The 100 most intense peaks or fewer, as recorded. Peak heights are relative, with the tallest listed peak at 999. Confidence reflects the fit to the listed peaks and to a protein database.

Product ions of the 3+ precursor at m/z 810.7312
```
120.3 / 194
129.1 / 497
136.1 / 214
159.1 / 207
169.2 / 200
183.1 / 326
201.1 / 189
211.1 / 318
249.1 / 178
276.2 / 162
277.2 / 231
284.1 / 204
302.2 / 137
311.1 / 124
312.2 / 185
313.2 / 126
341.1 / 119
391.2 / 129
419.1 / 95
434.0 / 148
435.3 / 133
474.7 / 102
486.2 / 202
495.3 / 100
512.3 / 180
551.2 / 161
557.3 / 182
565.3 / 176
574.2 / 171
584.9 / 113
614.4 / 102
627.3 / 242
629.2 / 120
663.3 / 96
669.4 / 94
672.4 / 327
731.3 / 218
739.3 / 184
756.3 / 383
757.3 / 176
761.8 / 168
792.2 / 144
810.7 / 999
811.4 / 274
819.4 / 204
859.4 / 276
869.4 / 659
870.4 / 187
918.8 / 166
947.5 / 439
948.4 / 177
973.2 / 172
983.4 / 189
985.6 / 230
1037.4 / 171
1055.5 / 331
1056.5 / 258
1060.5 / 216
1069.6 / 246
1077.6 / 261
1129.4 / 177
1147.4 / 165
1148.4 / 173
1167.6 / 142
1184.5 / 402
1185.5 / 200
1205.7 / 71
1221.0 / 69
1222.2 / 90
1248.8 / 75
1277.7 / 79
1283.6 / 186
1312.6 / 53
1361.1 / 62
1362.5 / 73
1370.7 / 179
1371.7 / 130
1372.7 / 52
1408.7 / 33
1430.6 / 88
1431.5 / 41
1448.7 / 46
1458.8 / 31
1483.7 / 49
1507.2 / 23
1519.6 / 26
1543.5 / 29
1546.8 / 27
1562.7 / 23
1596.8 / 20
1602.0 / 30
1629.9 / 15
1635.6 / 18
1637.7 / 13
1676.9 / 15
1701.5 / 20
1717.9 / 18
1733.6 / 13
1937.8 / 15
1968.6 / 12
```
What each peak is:
284.1  y2
512.3  y4
627.3  y5
756.3  y6
869.4  y7
435.3  y7++
1069.6  y9
1184.5  y10
1283.6  y11
1370.7  y12
1483.7  y13
973.2  y17++
486.2  b4
557.3  b5
672.4  b6
819.4  b7
947.5  b8
474.7  b8++
1060.5  b9
1147.4  b10
574.2  b10++
1448.7  b13
129.1  y1-H2O
739.3  y6-NH3
565.3  b10-H2O++
495.3  y13+++ or y4-NH3
757.3  y6 M+1
870.4  y7 M+1
948.4  b8 M+1
1185.5  y10 M+1
1371.7  y12 M+1
Sequences that fit:
1. KEEVADFQLSVDSLLEDNNHK (0.99)
Molecular formula: C104H164N28O39 | Precursor error: +0.3 ppm | Explained intensity: 43% | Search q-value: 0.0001 | From protein: Probable arginine--tRNA ligase, mitochondrial (Rars2, Q3U186) | Organism: Mus musculus | Precursor neutral mass: 2429.172 Da

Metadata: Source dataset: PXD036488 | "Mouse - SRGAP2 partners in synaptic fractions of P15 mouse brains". The sample comes from Mus musculus. Sample details: strain: Swiss; material: brain synaptic membrane fraction; time: postnatal day 15; extract: co-immunoprecipitation, on-bead tryptic digest. The proteins were cleaved with trypsin. Precursors were fragmented using HCD; instrument: Orbitrap Fusion. Low-resolution MS/MS; allow 0.5 m/z on fragment masses.